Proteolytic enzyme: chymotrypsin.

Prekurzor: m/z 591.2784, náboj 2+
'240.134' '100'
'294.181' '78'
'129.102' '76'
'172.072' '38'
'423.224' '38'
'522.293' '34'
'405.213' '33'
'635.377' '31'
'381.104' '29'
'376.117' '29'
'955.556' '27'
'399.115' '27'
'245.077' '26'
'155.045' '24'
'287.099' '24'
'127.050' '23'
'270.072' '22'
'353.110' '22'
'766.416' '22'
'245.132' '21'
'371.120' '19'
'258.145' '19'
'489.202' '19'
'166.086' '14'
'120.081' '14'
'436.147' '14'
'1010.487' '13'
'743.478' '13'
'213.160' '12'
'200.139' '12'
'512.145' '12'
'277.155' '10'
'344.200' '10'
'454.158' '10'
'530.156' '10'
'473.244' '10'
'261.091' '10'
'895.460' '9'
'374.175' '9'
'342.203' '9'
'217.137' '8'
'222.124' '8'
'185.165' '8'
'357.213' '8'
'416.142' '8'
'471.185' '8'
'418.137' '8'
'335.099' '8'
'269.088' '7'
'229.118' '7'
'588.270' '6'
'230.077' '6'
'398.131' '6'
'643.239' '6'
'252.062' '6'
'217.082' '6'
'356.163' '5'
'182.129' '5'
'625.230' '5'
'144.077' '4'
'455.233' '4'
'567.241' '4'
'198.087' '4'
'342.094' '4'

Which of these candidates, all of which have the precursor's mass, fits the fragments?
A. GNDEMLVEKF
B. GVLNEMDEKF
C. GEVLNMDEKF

A, sequence GNDEMLVEKF. Totals of matched b and y ions: 11 for A, 3 for B and 3 for C.

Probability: 99%
Fragment annotation:
y1: 166.086
y2: 294.181
y3: 423.224
y4: 522.293
y5: 635.377
y6: 766.416
y7: 895.460
y8: 1010.487
b2: 172.072
b3: 287.099
b4: 416.142
y2-NH3: 277.155
y3-H2O: 405.213
b2-NH3: 155.045
b3-H2O: 269.088
b3-NH3: 270.072
b4-H2O: 398.131
b4-NH3: 399.115
b5-NH3: 530.156
b6-NH3: 643.239
a2: 144.077
int LV-CO: 185.165
int LV: 213.160
int DE-CO: 217.082
int ML-CO: 217.137
int VE: 229.118
int ND: 230.077
int EK-H2O: 240.134
int DE: 245.077
int ML: 245.132
int EK: 258.145
int EM: 261.091
int LVE: 342.203
int MLV: 344.200
int EML-H2O: 356.163
int VEK: 357.213
int EML: 374.175
int DEM: 376.117
int EMLV: 473.244
int DEML: 489.202
imm F: 120.081